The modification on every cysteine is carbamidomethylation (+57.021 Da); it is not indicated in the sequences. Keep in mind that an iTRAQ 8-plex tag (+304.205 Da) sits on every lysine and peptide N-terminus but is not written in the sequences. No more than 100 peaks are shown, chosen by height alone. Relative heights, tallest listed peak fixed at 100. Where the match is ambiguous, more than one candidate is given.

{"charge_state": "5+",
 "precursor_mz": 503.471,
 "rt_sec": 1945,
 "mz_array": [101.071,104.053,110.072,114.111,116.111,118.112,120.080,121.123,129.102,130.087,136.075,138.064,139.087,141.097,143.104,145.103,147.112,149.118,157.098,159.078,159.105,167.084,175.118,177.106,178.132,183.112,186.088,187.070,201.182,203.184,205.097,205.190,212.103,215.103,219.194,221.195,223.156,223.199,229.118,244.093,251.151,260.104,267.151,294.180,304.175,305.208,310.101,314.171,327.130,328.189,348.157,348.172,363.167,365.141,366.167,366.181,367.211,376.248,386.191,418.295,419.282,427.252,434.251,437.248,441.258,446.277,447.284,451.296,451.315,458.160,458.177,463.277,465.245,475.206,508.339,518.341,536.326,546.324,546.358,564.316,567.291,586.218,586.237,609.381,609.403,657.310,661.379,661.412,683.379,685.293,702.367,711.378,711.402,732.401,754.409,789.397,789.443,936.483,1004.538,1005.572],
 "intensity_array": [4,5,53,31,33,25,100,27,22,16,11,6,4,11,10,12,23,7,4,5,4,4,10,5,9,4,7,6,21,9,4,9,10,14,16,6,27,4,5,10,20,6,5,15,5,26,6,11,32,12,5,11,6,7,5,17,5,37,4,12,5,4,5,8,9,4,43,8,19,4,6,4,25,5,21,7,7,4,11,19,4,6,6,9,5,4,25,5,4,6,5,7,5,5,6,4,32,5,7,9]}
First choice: AAVDAGFVPNDMQVGQTGK
Est. probability: 99%
Chemical formula: C95[13C]14H177N29[15N]2O34S; Calculated monoisotopic mass: 2512.3205 Da; Share of listed intensity explained: 31%; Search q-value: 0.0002; Protein: Electron transfer flavoprotein subunit alpha, mitochondrial (ETFA, A0ABI7Y222); Position in protein: 335-353; Neutral mass: 2512.319 Da
Identified fragments:
451.315  y1
508.339  y2
609.381  y3
376.248  b1
447.284  b2
546.358  b3
661.379  b4
789.443  b6
244.093  int(DAG)
327.130  int(PND)
685.293  int(PNDMQV)
101.071  imm Q
104.053  imm M
114.111  reporter ion
116.111  reporter ion
118.112  reporter ion
121.123  reporter ion

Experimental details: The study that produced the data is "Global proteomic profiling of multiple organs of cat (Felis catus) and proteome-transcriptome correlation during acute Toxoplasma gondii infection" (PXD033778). The sample was taken from Felis catus. Recorded for this sample: time: 7 days post-infection. Cleavage enzyme: trypsin. The mass spectrometer used for acquisition was TripleTOF 5600.